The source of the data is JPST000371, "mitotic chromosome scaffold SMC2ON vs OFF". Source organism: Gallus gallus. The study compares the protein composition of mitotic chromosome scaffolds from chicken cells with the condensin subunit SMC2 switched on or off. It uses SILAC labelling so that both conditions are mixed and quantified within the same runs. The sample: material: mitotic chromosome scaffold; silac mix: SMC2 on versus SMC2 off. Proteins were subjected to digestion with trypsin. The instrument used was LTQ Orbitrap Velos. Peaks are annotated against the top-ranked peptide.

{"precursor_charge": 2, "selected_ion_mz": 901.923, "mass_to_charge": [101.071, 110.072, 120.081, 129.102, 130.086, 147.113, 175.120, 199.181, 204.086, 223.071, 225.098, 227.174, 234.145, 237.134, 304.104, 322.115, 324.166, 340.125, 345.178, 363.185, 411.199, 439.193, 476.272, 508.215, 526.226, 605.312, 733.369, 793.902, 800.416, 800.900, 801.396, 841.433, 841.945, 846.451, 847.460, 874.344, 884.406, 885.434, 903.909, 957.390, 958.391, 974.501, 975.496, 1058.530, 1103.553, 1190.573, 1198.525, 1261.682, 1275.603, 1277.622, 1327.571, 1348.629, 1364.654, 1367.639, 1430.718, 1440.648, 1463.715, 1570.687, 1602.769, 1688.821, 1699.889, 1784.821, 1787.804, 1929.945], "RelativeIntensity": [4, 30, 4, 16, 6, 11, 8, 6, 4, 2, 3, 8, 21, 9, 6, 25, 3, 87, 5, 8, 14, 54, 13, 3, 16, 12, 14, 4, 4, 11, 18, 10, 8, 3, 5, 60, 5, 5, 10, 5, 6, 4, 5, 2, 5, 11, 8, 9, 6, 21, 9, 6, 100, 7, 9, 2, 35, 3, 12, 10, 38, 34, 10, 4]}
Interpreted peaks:
y1 147.113
y2 234.145
y3 363.185
y4 476.272
y5 605.312
y6 733.369
y7 846.451
y8 974.501
y9 1103.553
y10 1190.573
y11 1277.622
y12 1364.654
y13 1463.715
y14++ 800.900
b3 340.125
b4 439.193
b5 526.226
b9 957.390
b11 1198.525
b12 1327.571
b13 1440.648
y1-H2O 129.102
y1-NH3 130.086
y3-H2O 345.178
b3-H2O 322.115
b5-H2O 508.215
a4 411.199
internal-SH 225.098
internal-HV 237.134
internal-SHV 324.166
imm(Q) 101.071
imm(H) 110.072
y14++ M+1 801.396
y8 M+1 975.496
First choice: DSHVSSSEQLQELESK (confidence 0.99)
Chemical formula: C73H119N21O32; Monoisotopic mass: 1801.8330 Da; Order taken from the database: D1-S2